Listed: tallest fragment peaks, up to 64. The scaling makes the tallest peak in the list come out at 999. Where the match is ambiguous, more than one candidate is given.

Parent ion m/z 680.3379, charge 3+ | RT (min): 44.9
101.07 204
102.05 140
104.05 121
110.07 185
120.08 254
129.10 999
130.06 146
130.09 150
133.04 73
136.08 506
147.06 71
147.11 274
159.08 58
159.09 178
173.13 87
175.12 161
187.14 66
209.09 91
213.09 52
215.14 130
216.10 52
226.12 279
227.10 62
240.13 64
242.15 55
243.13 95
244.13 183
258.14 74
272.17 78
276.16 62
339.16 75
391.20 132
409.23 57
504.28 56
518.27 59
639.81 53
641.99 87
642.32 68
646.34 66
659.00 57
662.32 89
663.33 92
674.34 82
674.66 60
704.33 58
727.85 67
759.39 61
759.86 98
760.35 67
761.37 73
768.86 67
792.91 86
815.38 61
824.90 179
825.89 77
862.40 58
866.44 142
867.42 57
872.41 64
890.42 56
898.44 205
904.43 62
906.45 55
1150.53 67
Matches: {"DKFLQEKDEM[Oxidation]LQELEK": 0.99}
Molecular formula: C88H143N21O32S; Theoretical neutral mass: 2037.9929 Da; Explained intensity: 57%; Source protein: Polyamine-modulated factor 1-binding protein 1 (PMFBP1, Q8TBY8); Location: 400-415; Organism: Homo sapiens; Order not shown by the fragments: D8-E9, M10-L11, Q12-E13
Marked peaks: 147.11: y1; 276.16: y2; 646.34: y5; 906.45: y7; 1150.53: y9; 639.81: y10^2; 704.33: y11^2; 824.90: y13^2; 898.44: y14^2; 641.99: y15^3; 244.13: b2; 391.20: b3; 504.28: b4; 761.37: b6; 825.89: b13^2; 129.10: y1-18; 130.09: y1-17; 258.14: y2-18; 759.86: y12-17^2; 792.91: y13-64^2; 866.44: y14-64^2; 226.12: b2-18; 227.10: b2-17; 659.00: parent-64^3; 674.66: parent-17^3; 101.07: imm(Q); 102.05: imm(E); 104.05: imm(M); 120.08: imm(F)

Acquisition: The sample was prepared from Homo sapiens. The sample: material: ejaculated spermatozoa. The peptides result from digestion with trypsin. Fragmentation type: HCD.